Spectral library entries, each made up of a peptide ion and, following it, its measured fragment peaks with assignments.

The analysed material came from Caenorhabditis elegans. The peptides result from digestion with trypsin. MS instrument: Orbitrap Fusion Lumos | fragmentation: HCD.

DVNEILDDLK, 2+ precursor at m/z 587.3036
[120.081,9.8]
[129.102,7.3] [y1-H2O]
[130.087,5.4] [y1-NH3]
[147.114,13.0] [y1]
[169.098,6.0]
[175.120,6.1]
[178.245,5.8]
[187.109,100.0] [a2]
[201.123,5.1]
[212.104,9.5]
[215.104,30.2] [b2]
[216.100,5.0] [internal NE-CO]
[226.084,6.9] [internal NE-H2O]
[234.146,5.2]
[244.094,21.1] [internal NE]
[247.147,4.7]
[260.199,22.0] [y2]
[300.121,5.4]
[312.157,5.2]
[317.148,14.9]
[329.148,10.6] [b3]
[344.149,10.6] [internal LDD]
[357.180,11.1] [internal NEI]
[362.208,4.8]
[375.227,10.7] [y3]
[457.233,10.2] [internal ILDD]
[458.192,13.8] [b4]
[472.326,5.8]
[490.255,20.1] [y4]
[502.791,7.1]
[507.124,9.4]
[526.251,4.7]
[603.341,58.3] [y5]
[700.316,7.4]
[716.425,41.3] [y6]
[845.470,20.2] [y7]
[897.522,9.8]
[942.488,13.6] [y8-NH3]
[959.514,70.9] [y8]
[1069.558,6.6]
Estimated probability: 99%

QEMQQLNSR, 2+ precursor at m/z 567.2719
[139.748,9.9]
[147.288,9.1]
[158.965,20.3]
[165.736,10.5]
[178.246,27.1]
[212.107,15.3]
[234.869,12.9]
[376.198,31.1] [y3]
[489.284,35.9] [y4]
[558.272,100.0] [precursor-H2O++]
[617.342,34.2] [y5]
[656.300,13.2]
[728.375,27.2] [y6-NH3]
[731.611,16.3]
[745.397,25.9] [y6]
[876.438,46.8] [y7]
Estimated probability: 99%

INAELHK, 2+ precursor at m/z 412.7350
[110.071,16.3] [Imm-H]
[129.103,4.9] [y1-H2O]
[130.086,5.0] [y1-NH3]
[147.113,7.7] [y1]
[156.077,7.5]
[178.251,5.1]
[183.113,18.8]
[186.088,10.2] [internal NA]
[200.140,6.4] [a2]
[211.109,14.7] [b2-NH3]
[223.156,5.9] [internal LH-CO]
[228.135,22.8] [b2]
[251.151,20.1] [internal LH]
[266.162,34.2] [y2-H2O]
[269.163,5.3]
[284.173,63.1] [y2]
[315.131,14.3] [internal NAE]
[356.197,4.7] [y6++]
[379.248,4.5] [y3-H2O]
[380.196,7.5] [internal ELH]
[397.258,27.1] [y3]
[423.237,12.6]
[428.216,8.3] [b4]
[451.233,19.0] [internal AELH]
[469.243,9.0]
[508.290,6.0] [y4-H2O]
[520.256,6.4]
[526.302,17.3] [y4]
[537.282,13.5]
[548.250,8.4]
[565.276,21.6]
[579.327,7.7] [y5-H2O]
[583.285,8.0]
[597.339,61.2] [y5]
[676.347,5.9]
[677.339,7.0]
[693.373,9.3] [y6-H2O]
[694.357,38.3] [y6-NH3]
[711.382,100.0] [y6]
[722.351,14.4]
Estimated probability: 99%

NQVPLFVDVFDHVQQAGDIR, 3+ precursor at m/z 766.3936
[120.081,21.9] [Imm-F]
[132.077,12.8]
[143.118,9.3]
[147.114,9.3]
[159.092,10.3]
[178.247,20.6]
[183.150,13.4] [internal PL-CO]
[211.145,24.2] [internal PL]
[226.083,31.2] [b2-NH3]
[243.110,100.0] [b2]
[288.205,66.5] [y2]
[325.152,11.0] [b3-NH3]
[327.679,8.6]
[342.178,38.5] [b3]
[353.673,8.7]
[358.214,15.3] [internal PLF]
[362.174,9.1] [internal FVD]
[531.291,11.9] [y5]
[572.311,17.3] [internal PLFVD]
[671.384,14.1]
[750.371,10.5] [y13++]
[787.406,19.6] [y7]
[799.905,15.8] [y14++]
[864.387,9.4]
[873.436,31.6] [y15++]
[886.473,14.6] [y8]
[928.519,17.5]
[969.991,14.8] [y17-NH3++]
[978.506,56.7] [y17++]
[979.008,81.2] [y17++ iso1]
[1018.455,10.6]
[1023.534,29.2] [y9]
[1071.550,13.5]
[1138.565,21.1] [y10]
[1166.507,10.8]
[1285.640,24.0] [y11]
[1286.639,28.3] [y11 iso1]
[1385.696,13.5]
[1499.715,25.1] [y13]
[1599.784,13.2]
Estimated probability: 99%